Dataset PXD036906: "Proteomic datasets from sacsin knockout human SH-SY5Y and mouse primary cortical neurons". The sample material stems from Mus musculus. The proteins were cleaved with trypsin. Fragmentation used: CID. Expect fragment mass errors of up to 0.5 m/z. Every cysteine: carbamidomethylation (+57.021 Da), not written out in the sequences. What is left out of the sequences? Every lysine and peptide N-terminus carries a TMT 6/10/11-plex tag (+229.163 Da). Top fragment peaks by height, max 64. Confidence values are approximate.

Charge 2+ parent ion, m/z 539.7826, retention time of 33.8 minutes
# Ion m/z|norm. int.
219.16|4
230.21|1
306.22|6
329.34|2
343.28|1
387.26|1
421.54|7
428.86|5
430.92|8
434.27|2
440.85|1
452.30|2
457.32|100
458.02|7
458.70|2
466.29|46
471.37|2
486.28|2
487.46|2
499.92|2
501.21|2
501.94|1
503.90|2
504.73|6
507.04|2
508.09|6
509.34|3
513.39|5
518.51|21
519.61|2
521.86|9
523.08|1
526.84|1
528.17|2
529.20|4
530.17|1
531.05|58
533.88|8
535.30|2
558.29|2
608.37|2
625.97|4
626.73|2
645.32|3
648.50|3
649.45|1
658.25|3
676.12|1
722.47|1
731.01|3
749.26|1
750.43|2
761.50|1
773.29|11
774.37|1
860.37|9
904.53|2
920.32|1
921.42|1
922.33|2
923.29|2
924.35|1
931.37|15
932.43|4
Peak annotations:
219.16 y2
306.22 y3
471.37 b2
558.29 b3
645.32 b4
773.29 b5
860.37 b6
931.37 b7
531.05 prec-H2O++
774.37 b5 13C
932.43 b7 13C
Potential peptides:
  IQSSQSAE | high, 99%
Calculated mass: 1077.5505 Da
Share of listed intensity explained: 28%
Source protein: Ribosomal RNA processing protein 1 homolog A (Rrp1, P56183)
Precursor neutral mass: 1077.551 Da
Residues the ladder does not order: I1-Q2